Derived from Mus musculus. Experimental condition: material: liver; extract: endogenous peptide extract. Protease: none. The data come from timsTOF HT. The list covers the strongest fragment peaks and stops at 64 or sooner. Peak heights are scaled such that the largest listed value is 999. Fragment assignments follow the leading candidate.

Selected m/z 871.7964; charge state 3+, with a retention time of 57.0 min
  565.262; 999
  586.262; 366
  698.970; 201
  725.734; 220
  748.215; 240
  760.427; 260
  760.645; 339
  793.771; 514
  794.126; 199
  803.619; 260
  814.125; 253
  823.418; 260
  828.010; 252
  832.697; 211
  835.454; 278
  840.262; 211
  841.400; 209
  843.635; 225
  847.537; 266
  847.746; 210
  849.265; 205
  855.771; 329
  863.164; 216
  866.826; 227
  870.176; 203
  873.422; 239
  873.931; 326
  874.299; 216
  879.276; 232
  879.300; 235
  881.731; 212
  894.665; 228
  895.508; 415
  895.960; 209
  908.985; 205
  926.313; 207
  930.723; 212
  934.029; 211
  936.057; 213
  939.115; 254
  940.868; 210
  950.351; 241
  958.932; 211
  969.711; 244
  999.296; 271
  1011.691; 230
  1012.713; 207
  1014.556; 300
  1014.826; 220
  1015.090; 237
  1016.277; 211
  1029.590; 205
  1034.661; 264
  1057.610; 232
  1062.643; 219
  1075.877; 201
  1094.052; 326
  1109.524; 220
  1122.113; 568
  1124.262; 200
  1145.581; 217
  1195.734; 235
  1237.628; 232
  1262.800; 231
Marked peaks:
mz,ion
565.262,y5
586.262,b5
760.427,b12 2+
1014.556,y17 2+
Top hit: SFHDVYKFIRLLTSILDSSERS
Confidence: 60%
Other possibilities: none of these, 40%
Neutral mass: 2612.367 Da